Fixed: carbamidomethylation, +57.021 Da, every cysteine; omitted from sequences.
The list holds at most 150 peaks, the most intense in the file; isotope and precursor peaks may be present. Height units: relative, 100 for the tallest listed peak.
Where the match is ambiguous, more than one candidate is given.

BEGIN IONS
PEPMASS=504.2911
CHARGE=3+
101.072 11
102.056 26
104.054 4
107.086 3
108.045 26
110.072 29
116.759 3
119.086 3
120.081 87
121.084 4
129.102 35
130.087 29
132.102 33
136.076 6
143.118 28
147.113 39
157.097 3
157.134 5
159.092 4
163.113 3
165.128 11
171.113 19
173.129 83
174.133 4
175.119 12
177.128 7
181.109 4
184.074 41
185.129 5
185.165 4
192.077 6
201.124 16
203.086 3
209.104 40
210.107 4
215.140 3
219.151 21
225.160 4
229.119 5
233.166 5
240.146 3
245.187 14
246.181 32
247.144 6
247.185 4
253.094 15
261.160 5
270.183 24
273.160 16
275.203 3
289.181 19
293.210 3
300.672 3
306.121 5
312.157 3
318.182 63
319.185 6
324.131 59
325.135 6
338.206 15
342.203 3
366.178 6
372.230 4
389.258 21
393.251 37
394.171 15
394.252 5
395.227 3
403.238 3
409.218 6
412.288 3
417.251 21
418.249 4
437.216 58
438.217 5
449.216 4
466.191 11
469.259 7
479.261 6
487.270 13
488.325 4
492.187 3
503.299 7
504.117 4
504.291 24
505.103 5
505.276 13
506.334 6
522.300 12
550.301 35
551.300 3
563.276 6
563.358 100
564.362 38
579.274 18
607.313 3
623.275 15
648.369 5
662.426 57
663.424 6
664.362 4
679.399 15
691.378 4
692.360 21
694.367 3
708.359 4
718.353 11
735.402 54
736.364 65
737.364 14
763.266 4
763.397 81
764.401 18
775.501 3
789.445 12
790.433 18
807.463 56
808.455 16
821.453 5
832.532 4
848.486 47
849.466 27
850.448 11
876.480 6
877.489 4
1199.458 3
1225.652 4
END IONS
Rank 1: AHDLLEGLVGIFVK (prob. 99%)
Mods: none; Explained intensity: 48%; Bond coverage: 12 of 13; From protein: PNPLA domain-containing protein (NCU09245, Q7SF65); Protein positions: 457-470; Precursor neutral mass: 1509.851 Da; Order taken from the database: A1-H2
Peak labels: [(563.358, "y5"), (120.081, "immonium F"), (736.364, "b7"), (318.182, "int GIF"), (324.131, "b3"), (437.216, "b4"), (662.426, "y6"), (209.104, "b2"), (147.113, "y1"), (564.362, "y5 isotope"), (393.251, "y3"), (129.102, "y1-H2O"), (550.301, "b5"), (246.181, "y2"), (110.072, "immonium H"), (130.087, "y1-NH3"), (102.056, "immonium E"), (504.291, "precursor+++"), (270.183, "int GLV"), (417.251, "int VGIF"), (737.364, "b7 isotope"), (718.353, "b7-H2O"), (319.185, "int GIF isotope"), (506.334, "y4"), (325.135, "b3 isotope"), (409.218, "a4"), (479.261, "int HDLL"), (663.424, "y6 isotope"), (366.178, "int HDL"), (306.121, "b3-H2O"), (438.217, "b4 isotope"), (394.252, "y3 isotope"), (121.084, "immonium F isotope"), (247.185, "y2 isotope"), (832.532, "y8"), (210.107, "b2 isotope"), (181.109, "a2"), (488.325, "y4-H2O"), (342.203, "int DLL"), (551.300, "b5 isotope")]

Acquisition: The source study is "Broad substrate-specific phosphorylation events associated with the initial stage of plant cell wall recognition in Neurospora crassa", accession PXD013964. Species of origin: Neurospora crassa. Sample conditions: strain: FGSC 2489; genotype: wild type; medium: Vogel's salts, pre-grown on 2% sucrose; treatment: cellobiose; dose: 0.5%; time: 2 minute. The protein sample was treated with trypsin for digestion. Instrument of acquisition: Q Exactive.